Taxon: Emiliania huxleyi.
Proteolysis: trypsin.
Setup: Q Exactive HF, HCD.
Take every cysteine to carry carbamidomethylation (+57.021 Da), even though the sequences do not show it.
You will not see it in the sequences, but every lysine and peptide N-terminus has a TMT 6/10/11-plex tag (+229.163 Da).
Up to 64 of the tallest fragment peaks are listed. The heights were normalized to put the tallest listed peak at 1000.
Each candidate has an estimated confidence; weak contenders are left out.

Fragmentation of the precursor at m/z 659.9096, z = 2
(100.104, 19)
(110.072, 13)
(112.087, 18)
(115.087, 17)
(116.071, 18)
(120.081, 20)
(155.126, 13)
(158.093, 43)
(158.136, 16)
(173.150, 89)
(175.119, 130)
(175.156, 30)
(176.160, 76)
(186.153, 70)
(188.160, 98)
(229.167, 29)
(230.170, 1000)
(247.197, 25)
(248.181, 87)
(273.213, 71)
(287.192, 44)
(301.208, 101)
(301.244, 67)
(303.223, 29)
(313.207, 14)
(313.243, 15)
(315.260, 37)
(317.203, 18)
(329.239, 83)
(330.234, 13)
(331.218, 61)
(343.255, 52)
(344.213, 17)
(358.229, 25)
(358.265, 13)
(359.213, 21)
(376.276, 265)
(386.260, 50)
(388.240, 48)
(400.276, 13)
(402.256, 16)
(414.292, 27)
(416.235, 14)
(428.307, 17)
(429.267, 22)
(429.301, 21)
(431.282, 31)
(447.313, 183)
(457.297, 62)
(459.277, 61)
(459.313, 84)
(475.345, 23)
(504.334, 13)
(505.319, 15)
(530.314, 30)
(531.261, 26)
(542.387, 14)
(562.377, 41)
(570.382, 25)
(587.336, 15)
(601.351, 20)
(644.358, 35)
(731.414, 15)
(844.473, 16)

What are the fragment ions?
230.170: tag ion; 303.223: a1; 331.218: b1; 358.229: y5-NH3^2; 358.265: y1-H2O; 376.276: y1; 388.240: b2; 431.282: a3; 459.277: b3; 475.345: y2; 530.314: b4; 562.377: y3; 587.336: b5; 644.358: b6; 844.473: b8

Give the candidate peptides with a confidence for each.
* TGAAGGISVK	99%